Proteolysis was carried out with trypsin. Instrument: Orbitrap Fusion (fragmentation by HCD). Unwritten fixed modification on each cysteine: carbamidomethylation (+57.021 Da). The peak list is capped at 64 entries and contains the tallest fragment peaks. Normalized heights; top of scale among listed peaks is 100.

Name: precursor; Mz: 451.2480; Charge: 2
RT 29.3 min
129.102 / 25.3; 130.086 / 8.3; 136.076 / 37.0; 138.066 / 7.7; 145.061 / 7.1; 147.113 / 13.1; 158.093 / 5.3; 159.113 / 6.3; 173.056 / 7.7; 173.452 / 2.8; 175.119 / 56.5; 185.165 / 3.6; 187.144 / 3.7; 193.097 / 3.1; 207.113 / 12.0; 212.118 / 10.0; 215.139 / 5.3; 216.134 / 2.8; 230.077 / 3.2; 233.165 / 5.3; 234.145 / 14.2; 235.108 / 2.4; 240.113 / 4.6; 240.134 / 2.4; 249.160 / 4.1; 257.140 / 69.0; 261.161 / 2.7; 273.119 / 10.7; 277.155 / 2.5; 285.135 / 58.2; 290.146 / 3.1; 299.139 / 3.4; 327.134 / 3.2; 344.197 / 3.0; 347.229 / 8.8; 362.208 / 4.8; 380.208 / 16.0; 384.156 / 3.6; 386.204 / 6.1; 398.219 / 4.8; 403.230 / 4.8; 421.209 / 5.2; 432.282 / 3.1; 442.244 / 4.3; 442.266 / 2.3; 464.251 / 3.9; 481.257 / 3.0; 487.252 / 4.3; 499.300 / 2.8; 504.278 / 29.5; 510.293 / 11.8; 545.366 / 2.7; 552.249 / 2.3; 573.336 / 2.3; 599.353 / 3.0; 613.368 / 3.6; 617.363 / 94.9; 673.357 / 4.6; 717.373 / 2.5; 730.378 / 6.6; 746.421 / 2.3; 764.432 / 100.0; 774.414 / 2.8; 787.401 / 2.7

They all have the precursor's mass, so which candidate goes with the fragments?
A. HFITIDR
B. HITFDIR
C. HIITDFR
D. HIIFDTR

Candidate A. For the b and y ions, the match counts are 8 for A, 3 for B, 2 for C and 2 for D.

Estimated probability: 0.99
Identified fragments: 158.093 y1-NH3; 175.119 y1; 187.144 internal-IT-CO; 215.139 internal-IT; 233.165 internal-FI-CO; 257.140 a2; 261.161 internal-FI; 273.119 y2-NH3; 285.135 b2; 290.146 y2; 344.197 internal-FIT-H2O; 362.208 internal-FIT; 380.208 b3-H2O; 386.204 y3-NH3; 398.219 b3; 403.230 y3; 442.244 p-H2O^2; 481.257 b4-H2O; 487.252 y4-NH3; 504.278 y4; 599.353 y5-H2O; 617.363 y5; 746.421 y6-H2O; 764.432 y6